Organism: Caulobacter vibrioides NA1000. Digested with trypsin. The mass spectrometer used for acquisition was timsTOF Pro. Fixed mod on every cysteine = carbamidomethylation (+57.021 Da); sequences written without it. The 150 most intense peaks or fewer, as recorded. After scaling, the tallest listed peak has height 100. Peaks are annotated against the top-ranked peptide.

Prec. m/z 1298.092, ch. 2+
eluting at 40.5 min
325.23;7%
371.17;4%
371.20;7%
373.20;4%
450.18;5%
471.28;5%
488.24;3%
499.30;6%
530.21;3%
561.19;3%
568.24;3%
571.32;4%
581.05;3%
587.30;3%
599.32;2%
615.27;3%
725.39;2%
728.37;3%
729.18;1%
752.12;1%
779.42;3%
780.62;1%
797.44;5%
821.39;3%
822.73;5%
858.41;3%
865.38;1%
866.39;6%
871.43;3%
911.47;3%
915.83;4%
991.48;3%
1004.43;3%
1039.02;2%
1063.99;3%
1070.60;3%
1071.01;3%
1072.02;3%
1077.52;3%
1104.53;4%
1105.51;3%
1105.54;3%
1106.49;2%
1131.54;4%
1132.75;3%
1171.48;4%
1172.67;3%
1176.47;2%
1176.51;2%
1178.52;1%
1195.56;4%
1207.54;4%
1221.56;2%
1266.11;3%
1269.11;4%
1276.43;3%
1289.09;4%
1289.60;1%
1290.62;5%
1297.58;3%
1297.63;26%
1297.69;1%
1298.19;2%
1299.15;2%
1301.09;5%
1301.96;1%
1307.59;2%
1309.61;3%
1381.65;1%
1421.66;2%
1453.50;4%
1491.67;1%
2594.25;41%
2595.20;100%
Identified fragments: 373.20 (y3 +PEK) | 488.24 (y4 +D) | 587.30 (y5 +V) | 865.38 (y7 +YD) | 1104.53 (y10 +PAA) | 371.20 (b3 +LAW) | 599.32 (b5 +VE) | 728.37 (b6 +E) | 1004.43 (b8 +EM[Oxidation]) | 1176.51 (b10 +TA) | 1289.60 (b11 +I) | 1491.67 (b13 +SD) | 571.32 (a5) | 1289.09 (p-H2O++) | 1105.54 (y10 isotope)
Putative peptide: LAWVEEEM[Oxidation]TAISDPAAYDVDPEK
Reliability: 90%
Modified residues: oxidation on M8
Theoretical neutral mass: 2594.1734 Da
Matched intensity: 12%
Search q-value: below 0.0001
Precursor neutral mass: 2594.169 Da
Order not shown by the fragments: L1-W3, V4-E5, E7-M8, T9-A10, S12-D13, P14-A16, Y17-D18, P21-K23